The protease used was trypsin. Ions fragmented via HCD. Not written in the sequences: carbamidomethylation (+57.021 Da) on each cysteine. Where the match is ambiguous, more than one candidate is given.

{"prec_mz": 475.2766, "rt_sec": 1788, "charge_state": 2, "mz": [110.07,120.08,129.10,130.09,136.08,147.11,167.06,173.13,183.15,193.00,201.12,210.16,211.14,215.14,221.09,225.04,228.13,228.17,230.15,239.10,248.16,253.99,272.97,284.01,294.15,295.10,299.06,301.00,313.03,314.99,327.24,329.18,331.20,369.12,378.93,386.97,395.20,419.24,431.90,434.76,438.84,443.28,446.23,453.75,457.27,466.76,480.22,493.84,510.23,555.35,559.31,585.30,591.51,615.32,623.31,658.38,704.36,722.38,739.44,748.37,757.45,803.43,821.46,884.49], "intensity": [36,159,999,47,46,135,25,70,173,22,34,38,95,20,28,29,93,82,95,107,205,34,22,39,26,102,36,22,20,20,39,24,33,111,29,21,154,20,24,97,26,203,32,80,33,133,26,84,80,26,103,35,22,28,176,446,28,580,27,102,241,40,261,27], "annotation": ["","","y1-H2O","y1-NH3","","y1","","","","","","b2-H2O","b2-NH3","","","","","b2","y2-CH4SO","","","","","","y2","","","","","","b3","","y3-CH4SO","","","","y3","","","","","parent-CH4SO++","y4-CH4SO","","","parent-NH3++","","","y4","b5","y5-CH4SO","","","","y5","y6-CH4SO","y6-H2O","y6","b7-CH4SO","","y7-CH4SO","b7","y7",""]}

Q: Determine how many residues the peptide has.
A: Residue count: 8.

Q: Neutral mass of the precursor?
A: By the relation M = (m/z − 1.00728) × 2, M is 948.539 Da.

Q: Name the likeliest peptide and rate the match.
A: KVVLDTM[+15.9949]K
How sure: 99%

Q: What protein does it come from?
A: KRR1 small subunit processome component homolog (KRR1, Q13601), residues 204 to 211.

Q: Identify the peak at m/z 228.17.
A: The peak at m/z 228.17 is the ion b2, which here means the first 2 residues (KV), charge 1+.

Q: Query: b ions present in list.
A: b2, b3, b5 and b7.

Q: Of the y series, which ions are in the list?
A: y1, y2, y3, y4, y5, y6 and y7.